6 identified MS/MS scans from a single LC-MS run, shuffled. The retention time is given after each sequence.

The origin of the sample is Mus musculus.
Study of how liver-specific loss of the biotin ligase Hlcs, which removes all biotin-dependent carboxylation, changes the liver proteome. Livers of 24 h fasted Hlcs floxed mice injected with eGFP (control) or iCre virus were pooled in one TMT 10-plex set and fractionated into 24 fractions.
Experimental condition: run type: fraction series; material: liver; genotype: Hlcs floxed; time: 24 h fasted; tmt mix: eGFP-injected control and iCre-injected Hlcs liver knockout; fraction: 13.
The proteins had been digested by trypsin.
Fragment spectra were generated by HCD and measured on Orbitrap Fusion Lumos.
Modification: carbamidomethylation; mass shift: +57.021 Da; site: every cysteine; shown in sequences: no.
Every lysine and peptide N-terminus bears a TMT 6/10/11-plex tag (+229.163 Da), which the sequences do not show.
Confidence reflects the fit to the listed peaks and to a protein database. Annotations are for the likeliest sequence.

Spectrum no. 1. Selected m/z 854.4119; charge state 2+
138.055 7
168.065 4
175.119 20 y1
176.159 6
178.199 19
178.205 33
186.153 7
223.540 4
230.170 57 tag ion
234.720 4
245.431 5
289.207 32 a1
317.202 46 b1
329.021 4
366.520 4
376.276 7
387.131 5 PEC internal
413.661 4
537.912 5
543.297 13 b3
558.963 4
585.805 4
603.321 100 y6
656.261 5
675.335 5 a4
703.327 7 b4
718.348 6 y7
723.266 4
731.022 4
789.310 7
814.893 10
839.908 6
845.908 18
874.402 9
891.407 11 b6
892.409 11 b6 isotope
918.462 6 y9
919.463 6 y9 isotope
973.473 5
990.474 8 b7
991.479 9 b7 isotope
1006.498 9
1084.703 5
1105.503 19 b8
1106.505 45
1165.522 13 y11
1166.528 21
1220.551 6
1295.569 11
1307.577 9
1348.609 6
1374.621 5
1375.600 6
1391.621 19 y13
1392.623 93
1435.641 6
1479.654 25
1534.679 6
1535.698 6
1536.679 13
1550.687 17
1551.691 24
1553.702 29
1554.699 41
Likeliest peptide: SPECSTVDGGSQVR (confidence 99%)
Eluted at 26.1 min

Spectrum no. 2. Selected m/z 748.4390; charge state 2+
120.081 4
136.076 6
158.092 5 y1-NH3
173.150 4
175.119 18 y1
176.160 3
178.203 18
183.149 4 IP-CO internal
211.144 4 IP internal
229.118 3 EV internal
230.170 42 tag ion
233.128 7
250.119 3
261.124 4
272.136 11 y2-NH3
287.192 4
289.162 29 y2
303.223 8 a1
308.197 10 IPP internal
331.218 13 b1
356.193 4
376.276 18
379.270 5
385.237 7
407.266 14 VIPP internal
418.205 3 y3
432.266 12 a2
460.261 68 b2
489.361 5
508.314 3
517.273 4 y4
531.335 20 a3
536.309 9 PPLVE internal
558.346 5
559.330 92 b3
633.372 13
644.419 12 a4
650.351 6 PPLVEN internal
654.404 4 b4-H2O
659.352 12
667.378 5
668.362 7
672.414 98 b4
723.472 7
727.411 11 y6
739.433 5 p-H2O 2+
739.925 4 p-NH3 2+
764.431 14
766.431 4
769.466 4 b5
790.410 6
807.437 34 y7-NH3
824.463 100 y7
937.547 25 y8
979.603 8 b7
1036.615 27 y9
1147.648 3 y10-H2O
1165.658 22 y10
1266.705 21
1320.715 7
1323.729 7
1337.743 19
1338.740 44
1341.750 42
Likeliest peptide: TEVIPPLVENR (confidence 99%)
Eluted at 57.4 min

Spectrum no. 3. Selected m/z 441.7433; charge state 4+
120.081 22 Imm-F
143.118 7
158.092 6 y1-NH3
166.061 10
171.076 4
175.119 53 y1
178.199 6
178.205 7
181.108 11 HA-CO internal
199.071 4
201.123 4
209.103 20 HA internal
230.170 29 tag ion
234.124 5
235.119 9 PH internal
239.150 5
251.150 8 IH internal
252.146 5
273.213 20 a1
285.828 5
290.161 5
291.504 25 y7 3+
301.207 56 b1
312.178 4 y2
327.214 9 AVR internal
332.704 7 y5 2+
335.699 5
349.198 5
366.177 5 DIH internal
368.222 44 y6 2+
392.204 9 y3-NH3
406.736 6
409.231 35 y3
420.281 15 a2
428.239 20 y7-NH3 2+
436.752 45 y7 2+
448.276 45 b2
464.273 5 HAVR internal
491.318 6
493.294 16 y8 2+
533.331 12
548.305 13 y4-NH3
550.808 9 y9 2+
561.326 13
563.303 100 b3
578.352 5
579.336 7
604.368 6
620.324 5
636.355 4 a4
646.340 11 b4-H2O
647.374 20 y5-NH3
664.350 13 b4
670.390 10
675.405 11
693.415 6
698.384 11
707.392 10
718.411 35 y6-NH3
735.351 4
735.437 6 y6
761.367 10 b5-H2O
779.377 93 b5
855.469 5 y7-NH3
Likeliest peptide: AFDTDIHAVRPHR (confidence 99%)
Eluted at 35.4 min

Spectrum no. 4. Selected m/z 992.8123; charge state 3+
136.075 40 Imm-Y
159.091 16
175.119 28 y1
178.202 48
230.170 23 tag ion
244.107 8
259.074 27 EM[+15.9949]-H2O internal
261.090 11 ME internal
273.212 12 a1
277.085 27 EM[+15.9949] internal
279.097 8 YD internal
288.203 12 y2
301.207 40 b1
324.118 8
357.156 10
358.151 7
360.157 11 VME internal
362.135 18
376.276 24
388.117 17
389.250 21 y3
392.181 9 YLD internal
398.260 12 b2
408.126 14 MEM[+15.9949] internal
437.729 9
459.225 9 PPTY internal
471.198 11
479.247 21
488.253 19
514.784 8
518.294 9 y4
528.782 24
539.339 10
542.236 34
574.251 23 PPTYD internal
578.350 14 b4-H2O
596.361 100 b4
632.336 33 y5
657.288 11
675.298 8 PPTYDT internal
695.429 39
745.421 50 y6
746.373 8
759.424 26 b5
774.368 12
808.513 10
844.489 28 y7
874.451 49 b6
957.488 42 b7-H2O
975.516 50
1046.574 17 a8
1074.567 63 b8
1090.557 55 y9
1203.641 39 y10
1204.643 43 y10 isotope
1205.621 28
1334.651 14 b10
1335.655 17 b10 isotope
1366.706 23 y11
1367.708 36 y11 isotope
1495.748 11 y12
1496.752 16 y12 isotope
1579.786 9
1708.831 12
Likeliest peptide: APPTYDTVMEM[+15.9949]EYLDMVLNETLR (confidence 99%)
Eluted at 80.6 min

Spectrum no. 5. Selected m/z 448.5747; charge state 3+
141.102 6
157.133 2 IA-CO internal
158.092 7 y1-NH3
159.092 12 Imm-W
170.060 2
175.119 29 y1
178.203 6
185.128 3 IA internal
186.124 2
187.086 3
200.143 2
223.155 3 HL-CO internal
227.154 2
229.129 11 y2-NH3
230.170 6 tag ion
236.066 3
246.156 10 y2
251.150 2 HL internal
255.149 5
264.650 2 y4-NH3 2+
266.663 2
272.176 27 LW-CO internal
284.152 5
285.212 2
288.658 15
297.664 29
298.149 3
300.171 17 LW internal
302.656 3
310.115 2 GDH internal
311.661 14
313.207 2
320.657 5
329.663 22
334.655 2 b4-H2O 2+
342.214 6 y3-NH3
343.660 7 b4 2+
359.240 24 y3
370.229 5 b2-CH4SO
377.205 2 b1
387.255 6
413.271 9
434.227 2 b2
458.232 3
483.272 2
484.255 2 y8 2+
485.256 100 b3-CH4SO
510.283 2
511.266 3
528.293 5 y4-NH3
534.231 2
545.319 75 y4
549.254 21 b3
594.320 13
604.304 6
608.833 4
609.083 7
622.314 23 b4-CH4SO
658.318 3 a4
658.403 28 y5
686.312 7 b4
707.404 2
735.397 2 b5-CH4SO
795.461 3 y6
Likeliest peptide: M[+15.9949]GDHLWIAR (confidence 99%)
Eluted at 43.4 min

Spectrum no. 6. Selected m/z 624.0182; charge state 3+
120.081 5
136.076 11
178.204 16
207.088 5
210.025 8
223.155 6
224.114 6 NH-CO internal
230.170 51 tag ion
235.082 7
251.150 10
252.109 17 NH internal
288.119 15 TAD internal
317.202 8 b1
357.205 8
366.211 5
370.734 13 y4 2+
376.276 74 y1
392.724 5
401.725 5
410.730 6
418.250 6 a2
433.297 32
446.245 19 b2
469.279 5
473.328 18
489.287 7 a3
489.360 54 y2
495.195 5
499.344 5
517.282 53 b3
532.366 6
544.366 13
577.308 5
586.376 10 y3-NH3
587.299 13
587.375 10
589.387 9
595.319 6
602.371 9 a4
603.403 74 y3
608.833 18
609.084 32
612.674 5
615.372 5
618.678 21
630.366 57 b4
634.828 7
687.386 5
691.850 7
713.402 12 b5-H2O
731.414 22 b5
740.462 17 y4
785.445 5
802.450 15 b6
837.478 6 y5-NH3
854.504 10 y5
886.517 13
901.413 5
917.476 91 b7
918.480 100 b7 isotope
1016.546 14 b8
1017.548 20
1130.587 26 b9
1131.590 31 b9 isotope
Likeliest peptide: SEAITADVNHNLK (confidence 99%)
Eluted at 44.6 min